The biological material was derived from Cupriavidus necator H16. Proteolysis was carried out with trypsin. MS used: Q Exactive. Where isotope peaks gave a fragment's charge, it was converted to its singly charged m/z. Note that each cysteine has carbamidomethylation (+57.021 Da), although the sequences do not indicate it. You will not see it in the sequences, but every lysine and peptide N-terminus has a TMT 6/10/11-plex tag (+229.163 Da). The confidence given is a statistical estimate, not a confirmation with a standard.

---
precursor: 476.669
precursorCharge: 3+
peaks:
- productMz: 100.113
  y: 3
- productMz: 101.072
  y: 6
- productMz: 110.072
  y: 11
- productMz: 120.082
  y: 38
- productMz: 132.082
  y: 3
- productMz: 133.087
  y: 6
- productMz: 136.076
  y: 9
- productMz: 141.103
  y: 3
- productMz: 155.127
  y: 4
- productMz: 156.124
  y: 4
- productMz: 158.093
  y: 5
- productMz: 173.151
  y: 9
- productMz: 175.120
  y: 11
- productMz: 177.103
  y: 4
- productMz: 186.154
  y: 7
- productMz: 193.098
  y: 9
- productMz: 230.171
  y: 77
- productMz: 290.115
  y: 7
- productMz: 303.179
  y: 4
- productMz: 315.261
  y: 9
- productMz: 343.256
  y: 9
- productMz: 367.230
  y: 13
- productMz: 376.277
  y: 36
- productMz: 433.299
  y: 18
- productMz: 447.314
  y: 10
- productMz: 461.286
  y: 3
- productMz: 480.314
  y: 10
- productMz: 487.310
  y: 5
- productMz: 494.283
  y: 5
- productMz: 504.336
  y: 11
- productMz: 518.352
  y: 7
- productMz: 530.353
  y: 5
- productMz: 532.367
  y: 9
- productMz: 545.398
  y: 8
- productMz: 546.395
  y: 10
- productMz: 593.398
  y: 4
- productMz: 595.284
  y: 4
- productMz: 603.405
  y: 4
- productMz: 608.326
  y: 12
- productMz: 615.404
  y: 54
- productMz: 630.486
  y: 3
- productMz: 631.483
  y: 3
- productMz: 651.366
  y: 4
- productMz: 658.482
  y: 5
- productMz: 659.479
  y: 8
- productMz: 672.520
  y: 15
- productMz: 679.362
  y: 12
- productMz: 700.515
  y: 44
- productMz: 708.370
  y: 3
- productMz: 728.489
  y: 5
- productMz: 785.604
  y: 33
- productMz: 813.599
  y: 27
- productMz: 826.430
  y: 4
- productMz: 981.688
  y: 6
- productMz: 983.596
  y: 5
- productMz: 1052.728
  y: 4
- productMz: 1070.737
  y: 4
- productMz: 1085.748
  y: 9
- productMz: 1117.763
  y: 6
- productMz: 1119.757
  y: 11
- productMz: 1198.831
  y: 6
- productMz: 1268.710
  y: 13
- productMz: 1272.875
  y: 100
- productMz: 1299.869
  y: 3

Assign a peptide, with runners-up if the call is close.
1. IKIPAAK - near certain, 99%

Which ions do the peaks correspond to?
230.17 (tag ion); 315.26 (a1); 343.26 (b1); 376.28 (y1); 447.31 (y2); 518.35 (y3); 615.40 (y4); 672.52 (a2); 700.52 (b2); 728.49 (y5); 785.60 (a3); 813.60 (b3); 981.69 (b5); 1052.73 (b6); 1085.75 (y6)

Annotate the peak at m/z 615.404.
The ion y4 accounts for m/z 615.404: the last 4 residues (PAAK), charge 1+.

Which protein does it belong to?
DNA-binding protein HU family (hupB3, Q0K1U9), residues 69 to 75.

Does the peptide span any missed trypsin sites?
Cleavage was missed after K2, for a total of 1.